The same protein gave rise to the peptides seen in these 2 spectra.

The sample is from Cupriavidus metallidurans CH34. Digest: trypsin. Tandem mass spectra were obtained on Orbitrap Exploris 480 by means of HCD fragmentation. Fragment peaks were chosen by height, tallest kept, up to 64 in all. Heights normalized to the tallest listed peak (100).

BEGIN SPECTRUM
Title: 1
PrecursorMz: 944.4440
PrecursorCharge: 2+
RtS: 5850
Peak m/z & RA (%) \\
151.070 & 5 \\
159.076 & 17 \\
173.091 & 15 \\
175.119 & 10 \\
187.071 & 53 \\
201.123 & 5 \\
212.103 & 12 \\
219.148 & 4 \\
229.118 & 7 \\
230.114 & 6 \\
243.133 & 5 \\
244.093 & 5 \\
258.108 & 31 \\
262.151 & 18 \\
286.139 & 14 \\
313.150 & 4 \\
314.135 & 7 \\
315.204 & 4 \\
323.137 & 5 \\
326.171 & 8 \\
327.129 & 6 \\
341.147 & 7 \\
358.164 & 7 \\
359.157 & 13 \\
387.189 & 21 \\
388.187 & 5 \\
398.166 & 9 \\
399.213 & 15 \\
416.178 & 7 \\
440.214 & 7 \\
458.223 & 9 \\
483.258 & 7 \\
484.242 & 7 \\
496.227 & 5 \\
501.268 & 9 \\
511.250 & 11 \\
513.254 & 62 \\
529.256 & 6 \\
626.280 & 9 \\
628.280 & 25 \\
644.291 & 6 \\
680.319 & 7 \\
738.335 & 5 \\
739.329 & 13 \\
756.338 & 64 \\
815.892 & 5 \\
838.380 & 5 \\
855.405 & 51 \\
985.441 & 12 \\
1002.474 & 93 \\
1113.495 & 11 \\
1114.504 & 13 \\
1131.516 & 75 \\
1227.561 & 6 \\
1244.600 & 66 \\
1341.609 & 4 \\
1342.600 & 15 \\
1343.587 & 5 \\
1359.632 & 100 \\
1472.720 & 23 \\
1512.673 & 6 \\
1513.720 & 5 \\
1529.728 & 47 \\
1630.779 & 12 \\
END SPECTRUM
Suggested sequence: GEATGLDLEFVQDNHSR
How sure: high, 99%
Explained peaks:
y1 175.12
y2 262.15
y3 399.21
y4 513.25
y5 628.28
y6 756.34
y7 855.41
y8 1002.47
y9 1131.52
y10 1244.60
y11 1359.63
y11^2+ 680.32
y12 1472.72
y13 1529.73
y14 1630.78
y14^2+ 815.89
b2 187.07
b3 258.11
b4 359.16
b5 416.18
b6 529.26
b7 644.29
y4-NH3 496.23
y6-H2O 738.34
y7-NH3 838.38
y8-NH3 985.44
y9-H2O 1113.50
y11-H2O 1341.61
y11-NH3 1342.60
b4-H2O 341.15
b5-H2O 398.17
b6-H2O 511.25
b7-H2O 626.28
a2 159.08
a3 230.11
a6 501.27
internal-AT 173.09
internal-LD-CO 201.12
internal-LD 229.12
internal-LE 243.13
internal-QD 244.09
internal-GLD 286.14
internal-TGLD 387.19
y9-H2O 13C 1114.50

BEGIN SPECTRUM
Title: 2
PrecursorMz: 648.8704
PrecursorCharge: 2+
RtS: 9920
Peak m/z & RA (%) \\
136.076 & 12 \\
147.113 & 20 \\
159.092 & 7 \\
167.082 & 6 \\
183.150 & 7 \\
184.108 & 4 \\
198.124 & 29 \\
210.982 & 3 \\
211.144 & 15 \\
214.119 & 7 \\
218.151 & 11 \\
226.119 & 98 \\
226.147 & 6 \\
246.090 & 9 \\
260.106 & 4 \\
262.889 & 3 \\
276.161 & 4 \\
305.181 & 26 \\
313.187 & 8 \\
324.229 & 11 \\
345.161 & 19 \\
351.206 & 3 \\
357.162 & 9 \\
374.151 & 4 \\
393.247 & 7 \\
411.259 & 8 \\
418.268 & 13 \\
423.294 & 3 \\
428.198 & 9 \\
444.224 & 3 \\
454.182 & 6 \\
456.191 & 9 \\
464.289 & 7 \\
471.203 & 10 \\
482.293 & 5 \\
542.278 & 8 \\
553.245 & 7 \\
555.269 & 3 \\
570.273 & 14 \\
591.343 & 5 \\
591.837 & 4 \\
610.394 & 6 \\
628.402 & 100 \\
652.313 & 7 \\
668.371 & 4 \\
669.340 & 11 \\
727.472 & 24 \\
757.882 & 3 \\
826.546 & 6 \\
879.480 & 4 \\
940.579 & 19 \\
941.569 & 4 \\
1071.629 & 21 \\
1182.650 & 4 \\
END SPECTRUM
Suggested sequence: PQMNVVPLLSAK
How sure: high, 99%
Explained peaks:
y1 147.11
y2 218.15
y3 305.18
y4 418.27
y6 628.40
y7 727.47
y8 826.55
y9 940.58
y10 1071.63
b2 226.12
b3 357.16
b4 471.20
b5 570.27
b6 669.34
b8 879.48
y6-H2O 610.39
y11-NH3 1182.65
y11-H2O^2+ 591.34
y11-NH3^2+ 591.84
b4-NH3 454.18
b5-NH3 553.25
b6-NH3 652.31
a2 198.12
a5 542.28
internal-PL-CO 183.15
internal-PL 211.14
internal-NV 214.12
internal-MN 246.09
internal-QM 260.11
internal-NVV 313.19
internal-PLL 324.23
internal-MNV 345.16
internal-QMN 374.15
internal-PLLS 411.26

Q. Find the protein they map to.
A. dTDP-4-dehydrorhamnose 3,5-epimerase (rfbC, Q1LJS1).

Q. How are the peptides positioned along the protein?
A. GEATGLDLEFVQDNHSR (38-54), PQMNVVPLLSAK (159-170).

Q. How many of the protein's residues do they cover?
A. Coverage by residue: 29 of 184 (16%).